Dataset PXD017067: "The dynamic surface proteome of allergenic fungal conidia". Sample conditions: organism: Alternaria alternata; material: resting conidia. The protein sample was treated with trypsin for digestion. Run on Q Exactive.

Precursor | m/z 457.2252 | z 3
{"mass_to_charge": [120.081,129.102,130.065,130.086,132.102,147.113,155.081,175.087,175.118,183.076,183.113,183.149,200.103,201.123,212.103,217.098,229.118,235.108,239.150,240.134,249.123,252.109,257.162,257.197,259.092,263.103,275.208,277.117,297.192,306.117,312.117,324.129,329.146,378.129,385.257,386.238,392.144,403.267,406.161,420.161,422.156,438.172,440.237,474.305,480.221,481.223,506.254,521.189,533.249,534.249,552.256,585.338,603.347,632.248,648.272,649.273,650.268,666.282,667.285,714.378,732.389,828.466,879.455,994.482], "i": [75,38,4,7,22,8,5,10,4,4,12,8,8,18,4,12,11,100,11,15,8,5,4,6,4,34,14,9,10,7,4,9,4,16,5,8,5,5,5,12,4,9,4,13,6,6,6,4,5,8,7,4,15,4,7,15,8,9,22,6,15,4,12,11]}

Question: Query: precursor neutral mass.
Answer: Neutral mass = 3 × (m/z − 1.00728) = 1368.654 Da.

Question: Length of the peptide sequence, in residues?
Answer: Residue count: 11.

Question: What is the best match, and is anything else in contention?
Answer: IDFDFEEAQKK [almost certain]

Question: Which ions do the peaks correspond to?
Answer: 120.081 = imm F, 129.102 = y1-H2O, 130.086 = y1-NH3, 147.113 = y1, 201.123 = a2, 229.118 = b2, 257.197 = y2-H2O, 275.208 = y2, 329.146 = int(EAQ), 378.129 = int(DFD), 385.257 = y3-H2O, 386.238 = y3-NH3, 392.144 = int(DFE), 403.267 = y3, 406.161 = int(FEE), 440.237 = y7^2+, 474.305 = y4, 521.189 = int(DFEE), 585.338 = y5-H2O, 603.347 = y5, 714.378 = y6-H2O, 732.389 = y6, 879.455 = y7, 994.482 = y8

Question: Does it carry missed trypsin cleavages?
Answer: 1 skipped, after K10.

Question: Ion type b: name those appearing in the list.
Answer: b2.

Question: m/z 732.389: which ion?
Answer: The peak at m/z 732.389 is assigned to y6, which represents the last 6 residues (EEAQKK), charge 1+.